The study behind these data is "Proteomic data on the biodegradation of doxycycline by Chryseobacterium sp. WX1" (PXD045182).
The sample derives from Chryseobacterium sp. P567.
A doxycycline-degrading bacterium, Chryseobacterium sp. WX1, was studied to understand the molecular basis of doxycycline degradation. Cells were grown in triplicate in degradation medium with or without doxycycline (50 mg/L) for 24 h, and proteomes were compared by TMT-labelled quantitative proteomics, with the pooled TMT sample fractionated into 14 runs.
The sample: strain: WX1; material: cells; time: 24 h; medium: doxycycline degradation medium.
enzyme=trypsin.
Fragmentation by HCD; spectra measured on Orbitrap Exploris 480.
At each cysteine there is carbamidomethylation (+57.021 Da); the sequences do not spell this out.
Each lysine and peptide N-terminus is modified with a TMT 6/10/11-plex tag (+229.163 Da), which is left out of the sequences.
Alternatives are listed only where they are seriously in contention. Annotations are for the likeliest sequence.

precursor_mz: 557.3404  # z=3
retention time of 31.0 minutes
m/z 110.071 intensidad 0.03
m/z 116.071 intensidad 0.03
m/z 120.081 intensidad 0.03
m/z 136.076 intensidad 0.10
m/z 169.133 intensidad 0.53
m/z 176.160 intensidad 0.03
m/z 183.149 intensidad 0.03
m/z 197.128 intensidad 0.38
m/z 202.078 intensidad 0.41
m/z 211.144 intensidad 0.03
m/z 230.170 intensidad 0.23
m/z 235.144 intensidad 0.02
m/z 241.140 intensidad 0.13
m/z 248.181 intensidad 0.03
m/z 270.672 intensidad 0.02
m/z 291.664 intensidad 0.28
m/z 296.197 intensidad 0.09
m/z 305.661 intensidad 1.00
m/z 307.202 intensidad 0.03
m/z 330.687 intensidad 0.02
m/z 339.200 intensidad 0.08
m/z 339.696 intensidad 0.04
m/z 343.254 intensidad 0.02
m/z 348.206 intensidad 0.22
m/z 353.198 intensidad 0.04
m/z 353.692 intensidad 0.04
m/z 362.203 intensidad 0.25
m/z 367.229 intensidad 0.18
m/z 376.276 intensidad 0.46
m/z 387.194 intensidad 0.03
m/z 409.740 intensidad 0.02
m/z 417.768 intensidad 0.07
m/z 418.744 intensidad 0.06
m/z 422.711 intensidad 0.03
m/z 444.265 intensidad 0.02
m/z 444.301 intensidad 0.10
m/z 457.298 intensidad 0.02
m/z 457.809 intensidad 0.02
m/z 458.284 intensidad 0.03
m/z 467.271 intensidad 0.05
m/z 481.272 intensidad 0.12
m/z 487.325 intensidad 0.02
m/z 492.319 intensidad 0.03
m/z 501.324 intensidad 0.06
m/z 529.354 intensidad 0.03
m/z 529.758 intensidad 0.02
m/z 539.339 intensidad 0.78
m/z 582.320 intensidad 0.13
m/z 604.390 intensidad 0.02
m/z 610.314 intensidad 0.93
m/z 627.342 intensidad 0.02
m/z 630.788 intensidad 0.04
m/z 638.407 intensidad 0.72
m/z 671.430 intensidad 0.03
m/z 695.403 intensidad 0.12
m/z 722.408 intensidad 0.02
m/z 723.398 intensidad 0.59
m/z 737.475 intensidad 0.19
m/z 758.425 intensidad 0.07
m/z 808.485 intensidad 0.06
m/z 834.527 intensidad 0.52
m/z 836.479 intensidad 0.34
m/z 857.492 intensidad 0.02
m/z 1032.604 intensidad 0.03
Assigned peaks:
mz,ion
376.276,y1
539.339,y2
638.407,y3
737.475,y4
834.527,y5
417.768,y5++
367.229,b1
481.272,b2
241.140,b2++
610.314,b3
305.661,b3++
723.398,b4
362.203,b4++
836.479,b5
418.744,b5++
467.271,b6++
1032.604,b7
353.198,b4-H2O++
353.692,b4-NH3++
409.740,b5-H2O++
582.320,a3
695.403,a4
808.485,a5
169.133,int. PV-CO
183.149,int. LP-CO
197.128,int. PV
211.144,int. LP
296.197,int. PVV
110.071,imm(H)
136.076,imm(Y)
230.170,intact tag
Possible sequences:
1. HNEILPVVYK: 99%
Mods: only the fixed ones
Explained intensity: 81%
Cleavages seen: 9 of 9
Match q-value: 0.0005
From protein: SAM-dependent methyltransferase (EU348_21490, A0A411DT97)
Protein positions: 245-254
Order not fixed by the main ion series: none